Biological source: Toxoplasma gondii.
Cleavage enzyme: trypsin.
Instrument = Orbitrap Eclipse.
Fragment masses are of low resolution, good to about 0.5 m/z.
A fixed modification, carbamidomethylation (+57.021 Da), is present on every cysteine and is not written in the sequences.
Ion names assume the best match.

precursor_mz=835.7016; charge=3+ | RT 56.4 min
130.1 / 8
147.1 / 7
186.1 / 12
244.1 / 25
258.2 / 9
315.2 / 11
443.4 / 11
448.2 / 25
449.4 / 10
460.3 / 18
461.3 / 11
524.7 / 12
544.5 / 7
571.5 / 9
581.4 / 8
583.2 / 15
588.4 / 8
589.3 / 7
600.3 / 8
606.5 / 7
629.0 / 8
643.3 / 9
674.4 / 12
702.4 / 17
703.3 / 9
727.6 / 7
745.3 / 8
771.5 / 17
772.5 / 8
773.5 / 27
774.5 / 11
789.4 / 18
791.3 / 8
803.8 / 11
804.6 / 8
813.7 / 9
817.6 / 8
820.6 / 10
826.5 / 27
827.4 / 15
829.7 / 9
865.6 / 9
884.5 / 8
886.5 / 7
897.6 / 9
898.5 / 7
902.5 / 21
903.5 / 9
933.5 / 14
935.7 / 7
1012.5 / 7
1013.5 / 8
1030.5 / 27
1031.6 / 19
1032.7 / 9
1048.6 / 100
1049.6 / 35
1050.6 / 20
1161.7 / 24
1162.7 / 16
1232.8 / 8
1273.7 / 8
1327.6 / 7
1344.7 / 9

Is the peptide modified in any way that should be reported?
Yes, this peptide has oxidation on M4.

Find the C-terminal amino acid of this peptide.
Residue: lysine (K).

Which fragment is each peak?
1048.6 = y9, 1049.6 = y9 M+1, 1030.5 = b9, 773.5 = y7, 448.2 = b4, 1161.7 = y10, 902.5 = b8 or b16++, 1031.6 = b9 M+1, 460.3 = y4, 789.4 = b7, 702.4 = y6, 1162.7 = y10 M+1, 933.5 = y8, 186.1 = b2, 674.4 = b6 or y12++, 443.4 = y4-NH3, 774.5 = y7 M+1, 449.4 = b4 M+1, 703.3 = y6 M+1, 1344.7 = b12, 884.5 = b8-H2O, 1232.8 = y11, 130.1 = y1-NH3, 1013.5 = b9-NH3, 1273.7 = b11, 588.4 = y5, 581.4 = y10++, 147.1 = y1, 1012.5 = b9-H2O, 1327.6 = b12-NH3

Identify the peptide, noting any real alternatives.
NADM(ox)PEDLQQDAIDCANQALEK
Probability: 99%

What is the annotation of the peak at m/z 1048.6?
For m/z 1048.6, the assignment is y9: the last 9 residues (DCANQALEK), charge 1+.

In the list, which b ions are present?
b2, b4, b7, b9, b11 and b12.

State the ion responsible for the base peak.
Ion y9 is the peak at m/z 1048.6: the last 9 residues (DCANQALEK), charge 1+.

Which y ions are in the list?
y1, y4, y5, y6, y7, y8, y9, y10 and y11.